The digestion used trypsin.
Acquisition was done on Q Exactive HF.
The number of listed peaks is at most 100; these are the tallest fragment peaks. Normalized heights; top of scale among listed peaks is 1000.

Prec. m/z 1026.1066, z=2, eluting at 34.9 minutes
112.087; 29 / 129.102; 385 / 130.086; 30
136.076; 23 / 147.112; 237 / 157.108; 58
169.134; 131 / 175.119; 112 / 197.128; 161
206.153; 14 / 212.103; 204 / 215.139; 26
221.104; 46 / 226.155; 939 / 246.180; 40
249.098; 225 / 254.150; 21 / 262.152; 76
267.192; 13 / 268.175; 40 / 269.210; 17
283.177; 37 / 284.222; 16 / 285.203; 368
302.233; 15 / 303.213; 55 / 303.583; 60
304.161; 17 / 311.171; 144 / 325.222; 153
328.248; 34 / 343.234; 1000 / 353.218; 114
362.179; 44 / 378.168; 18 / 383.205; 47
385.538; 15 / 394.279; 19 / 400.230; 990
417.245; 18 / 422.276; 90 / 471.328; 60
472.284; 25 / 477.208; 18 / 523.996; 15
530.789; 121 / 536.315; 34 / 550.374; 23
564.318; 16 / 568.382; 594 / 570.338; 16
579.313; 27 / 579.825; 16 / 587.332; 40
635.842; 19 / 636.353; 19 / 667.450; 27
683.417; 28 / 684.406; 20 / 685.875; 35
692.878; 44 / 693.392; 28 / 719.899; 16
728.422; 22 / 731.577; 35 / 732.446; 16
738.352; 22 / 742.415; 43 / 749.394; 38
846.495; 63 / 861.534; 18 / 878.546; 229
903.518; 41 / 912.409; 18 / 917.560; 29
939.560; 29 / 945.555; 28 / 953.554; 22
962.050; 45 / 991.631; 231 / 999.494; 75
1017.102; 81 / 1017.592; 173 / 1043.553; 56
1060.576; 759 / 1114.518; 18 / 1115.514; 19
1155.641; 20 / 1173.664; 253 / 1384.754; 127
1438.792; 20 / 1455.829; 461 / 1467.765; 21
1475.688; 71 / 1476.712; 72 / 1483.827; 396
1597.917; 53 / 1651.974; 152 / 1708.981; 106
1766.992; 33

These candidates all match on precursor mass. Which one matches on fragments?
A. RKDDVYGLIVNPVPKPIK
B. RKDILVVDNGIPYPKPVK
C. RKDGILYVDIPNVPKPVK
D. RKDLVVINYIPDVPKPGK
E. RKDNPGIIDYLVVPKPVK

Select C (RKDGILYVDIPNVPKPVK).

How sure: very strong
Peaks accounted for: 147.112 is y1+, 246.180 is y2+, 343.234 is y3+, 471.328 is y4+, 568.382 is y5+, 667.450 is y6+, 878.546 is y8+, 991.631 is y9+, 1651.974 is y15+, 1766.992 is y16+, 285.203 is b2+, 400.230 is b3+, 570.338 is b5+, 683.417 is b6+, 846.495 is b7+, 945.555 is b8+, 1060.576 is b9+, 530.789 is b9++, 1173.664 is b10+, 587.332 is b10++, 1384.754 is b12+, 692.878 is b12++, 1483.827 is b13+, 742.415 is b13++, 1708.981 is b15+, 903.518 is b16++, 129.102 is y1-H2O+, 130.086 is y1-NH3+, 325.222 is y3-H2O+, 732.446 is y13-H2O++, 267.192 is b2-H2O+, 268.175 is b2-NH3+, 383.205 is b3-NH3+, 1043.553 is b9-NH3+, 1155.641 is b10-H2O+, 917.560 is a8+, 1455.829 is a13+, 1017.102 is precursor-H2O++, 1017.592 is precursor-NH3++, 169.134 is int VP-CO, 197.128 is int VP, 212.103 is int PN, 226.155 is int PK, 311.171 is int PNV, 378.168 is int YVD, 422.276 is int VPKP, 536.315 is int PNVPK, 112.087 is imm R-NH3, 136.076 is imm Y